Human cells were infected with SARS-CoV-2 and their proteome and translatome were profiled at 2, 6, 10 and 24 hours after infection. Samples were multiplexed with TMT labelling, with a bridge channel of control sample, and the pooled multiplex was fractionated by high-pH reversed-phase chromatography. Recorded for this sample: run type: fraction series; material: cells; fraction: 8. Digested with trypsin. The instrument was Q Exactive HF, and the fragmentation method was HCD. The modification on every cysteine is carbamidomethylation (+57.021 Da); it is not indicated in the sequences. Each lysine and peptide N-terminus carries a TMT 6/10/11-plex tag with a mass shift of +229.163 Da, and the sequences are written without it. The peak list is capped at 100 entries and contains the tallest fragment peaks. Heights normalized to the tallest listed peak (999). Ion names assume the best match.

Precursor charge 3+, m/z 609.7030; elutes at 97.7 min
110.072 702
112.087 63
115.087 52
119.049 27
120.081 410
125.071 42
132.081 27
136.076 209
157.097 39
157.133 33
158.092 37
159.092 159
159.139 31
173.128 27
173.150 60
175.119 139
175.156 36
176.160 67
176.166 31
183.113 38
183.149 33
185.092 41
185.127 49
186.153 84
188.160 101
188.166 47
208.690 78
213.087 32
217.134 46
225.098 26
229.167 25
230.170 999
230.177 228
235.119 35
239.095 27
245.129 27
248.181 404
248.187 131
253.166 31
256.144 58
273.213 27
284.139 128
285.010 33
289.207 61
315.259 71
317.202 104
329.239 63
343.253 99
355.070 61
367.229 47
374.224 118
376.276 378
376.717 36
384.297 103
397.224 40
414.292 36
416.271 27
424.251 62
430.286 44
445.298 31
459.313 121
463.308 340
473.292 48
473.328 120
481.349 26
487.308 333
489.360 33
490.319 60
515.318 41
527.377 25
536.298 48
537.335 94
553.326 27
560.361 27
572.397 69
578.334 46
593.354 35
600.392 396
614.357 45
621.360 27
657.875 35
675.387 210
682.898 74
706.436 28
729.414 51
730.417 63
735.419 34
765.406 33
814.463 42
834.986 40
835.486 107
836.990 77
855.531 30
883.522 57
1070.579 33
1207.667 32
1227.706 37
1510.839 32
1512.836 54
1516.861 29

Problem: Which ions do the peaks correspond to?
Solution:
376.276 y1 +K
463.308 y2 +S
578.334 y3 +D
675.387 y4 +P
1227.706 y8
614.357 y8^2
317.202 b1 +S
374.224 b2 +G
487.308 b3 +L
600.392 b4 +L
883.522 b6 +PW
682.898 b10^2
445.298 y2-H2O
814.463 y5-NH3
289.207 a1
459.313 a3
572.397 a4
855.531 a6
397.224 int LPW
553.326 int PWLR
765.406 int PWLRPD
112.087 immonium R-NH3
159.092 immonium W
230.170 whole tag

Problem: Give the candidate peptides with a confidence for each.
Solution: SGLLPWLRPDSK, probability 99%